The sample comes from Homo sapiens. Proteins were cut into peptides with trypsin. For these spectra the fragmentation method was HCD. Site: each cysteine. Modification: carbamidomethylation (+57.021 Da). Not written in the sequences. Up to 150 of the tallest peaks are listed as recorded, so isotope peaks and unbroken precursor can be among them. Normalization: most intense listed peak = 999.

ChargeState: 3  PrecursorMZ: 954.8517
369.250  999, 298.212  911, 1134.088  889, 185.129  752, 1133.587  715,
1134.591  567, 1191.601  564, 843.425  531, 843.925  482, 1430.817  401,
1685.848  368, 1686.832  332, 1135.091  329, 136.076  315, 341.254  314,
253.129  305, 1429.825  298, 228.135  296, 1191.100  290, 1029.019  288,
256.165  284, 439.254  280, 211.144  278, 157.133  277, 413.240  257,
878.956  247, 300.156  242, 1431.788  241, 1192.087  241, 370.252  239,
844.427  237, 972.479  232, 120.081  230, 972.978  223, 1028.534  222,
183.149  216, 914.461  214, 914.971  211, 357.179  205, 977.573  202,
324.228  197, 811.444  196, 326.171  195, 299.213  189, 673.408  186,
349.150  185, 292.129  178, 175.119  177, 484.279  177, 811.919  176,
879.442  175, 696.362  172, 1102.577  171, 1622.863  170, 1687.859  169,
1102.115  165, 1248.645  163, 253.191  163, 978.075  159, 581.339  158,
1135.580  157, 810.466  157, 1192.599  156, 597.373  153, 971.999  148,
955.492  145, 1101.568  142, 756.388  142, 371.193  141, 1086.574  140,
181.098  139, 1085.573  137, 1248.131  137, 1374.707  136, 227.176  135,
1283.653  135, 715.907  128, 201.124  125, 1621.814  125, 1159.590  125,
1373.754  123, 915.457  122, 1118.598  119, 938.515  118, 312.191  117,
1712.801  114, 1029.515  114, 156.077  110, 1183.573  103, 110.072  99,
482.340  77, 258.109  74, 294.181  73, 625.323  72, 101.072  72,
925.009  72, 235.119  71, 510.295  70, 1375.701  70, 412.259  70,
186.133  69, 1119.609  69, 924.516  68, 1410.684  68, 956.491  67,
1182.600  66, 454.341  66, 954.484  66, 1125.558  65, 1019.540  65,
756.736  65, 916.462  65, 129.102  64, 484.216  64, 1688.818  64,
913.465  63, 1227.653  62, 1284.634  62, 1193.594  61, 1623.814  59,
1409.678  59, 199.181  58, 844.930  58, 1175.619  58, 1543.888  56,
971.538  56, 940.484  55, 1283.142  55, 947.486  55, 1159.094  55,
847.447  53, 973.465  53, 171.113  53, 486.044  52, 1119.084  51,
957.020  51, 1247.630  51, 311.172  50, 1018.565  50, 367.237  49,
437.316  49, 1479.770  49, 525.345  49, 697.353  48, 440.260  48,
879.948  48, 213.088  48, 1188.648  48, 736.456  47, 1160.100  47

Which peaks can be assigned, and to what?
101.072 [imm. Q], 110.072 [imm. H], 120.081 [imm. F], 157.133 [a2], 175.119 [y1], 185.129 [b2], 186.133 [b2 M+1], 256.165 [internal ALA], 258.109 [internal DAA], 298.212 [b3], 299.213 [b3 M+1], 300.156 [internal AID], 324.228 [internal PLL], 326.171 [internal IDP], 341.254 [a4], 369.250 [b4], 370.252 [b4 M+1], 371.193 [internal LDAA], 413.240 [internal LAID], 439.254 [internal IDPL], 440.260 [internal IDPL M+1], 454.341 [a5], 482.340 [b5], 510.295 [internal PLLDA], 673.408 [y6], 810.466 [y7], 843.425 [y15(2+)], 843.925 [y15(2+) M+1], 844.427 [y15(2+) M+2], 844.930 [y15(2+) M+3], 878.956 [y16(2+)], 914.461 [y17(2+)], 938.515 [y8], 1028.534 [y19(2+)], 1085.573 [y9], 1086.574 [b21-H2O(2+)], 1133.587 [y21(2+)], 1134.088 [y21(2+) M+1], 1134.591 [y21(2+) M+2], 1135.091 [y21(2+) M+3], 1159.094 [b23-NH3(2+)], 1159.590 [b23-NH3(2+) M+1], 1160.100 [b23-NH3(2+) M+2], 1182.600 [y22-NH3(2+)], 1191.100 [y22(2+)], 1191.601 [y22(2+) M+1], 1227.653 [y11], 1247.630 [y23(2+)], 1248.131 [y23(2+) M+1], 1283.142 [y24(2+)], 1283.653 [y24(2+) M+1], 1374.707 [y12], 1375.701 [y12 M+1], 1685.848 [y15]

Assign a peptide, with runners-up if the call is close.
LALAIDPLLDAAPVDM(+15.99)AAFQHGSLLQR (confidence 99%)

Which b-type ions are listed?
b2, b3, b4 and b5.

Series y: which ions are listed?
y1, y6, y7, y8, y9, y11, y12, y15, y16, y17, y19, y21, y22, y23 and y24.

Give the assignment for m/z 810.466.
m/z: 810.466 | Ion: y7 | Description: the last 7 residues (HGSLLQR), charge 1+

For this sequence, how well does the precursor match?
Calculated m/z 954.8443 implies an error of +7.8 ppm.